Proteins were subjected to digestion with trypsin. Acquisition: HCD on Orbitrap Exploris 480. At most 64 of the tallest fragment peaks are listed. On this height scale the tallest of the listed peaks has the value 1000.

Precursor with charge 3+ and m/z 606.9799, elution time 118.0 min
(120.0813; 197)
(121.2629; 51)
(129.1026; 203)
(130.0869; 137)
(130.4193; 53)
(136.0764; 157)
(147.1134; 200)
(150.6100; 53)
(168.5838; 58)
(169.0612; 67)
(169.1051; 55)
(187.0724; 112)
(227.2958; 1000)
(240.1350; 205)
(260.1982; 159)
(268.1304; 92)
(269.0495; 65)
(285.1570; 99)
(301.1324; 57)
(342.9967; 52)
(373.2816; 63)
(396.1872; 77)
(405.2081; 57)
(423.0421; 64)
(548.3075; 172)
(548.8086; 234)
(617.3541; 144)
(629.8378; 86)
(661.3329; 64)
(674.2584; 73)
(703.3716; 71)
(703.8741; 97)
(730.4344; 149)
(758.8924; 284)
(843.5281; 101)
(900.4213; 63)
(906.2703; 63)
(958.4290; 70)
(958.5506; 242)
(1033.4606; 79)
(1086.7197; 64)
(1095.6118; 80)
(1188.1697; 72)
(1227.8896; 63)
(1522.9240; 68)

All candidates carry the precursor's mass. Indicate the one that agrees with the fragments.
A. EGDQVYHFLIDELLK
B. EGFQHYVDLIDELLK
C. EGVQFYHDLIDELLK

EGVQFYHDLIDELLK, listed as C.

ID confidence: 99%
Ions assigned:
758.8924 y12-NH3++
958.5506 y8+
548.8086 y9++ isotope
129.1026 y1-H2O+
147.1134 y1+
120.0813 immonium F
548.3075 y9++
260.1982 y2+
136.0764 immonium Y
730.4344 y6+
617.3541 y5+
130.0869 y1-NH3+
187.0724 b2+
843.5281 y7+
285.1570 GVQ internal
703.8741 y11++ isotope
268.1304 b3-H2O+
629.8378 y10++
1095.6118 y9+
396.1872 b4-H2O+
703.3716 y11++
169.0612 b2-H2O+
373.2816 y3+
301.1324 YH internal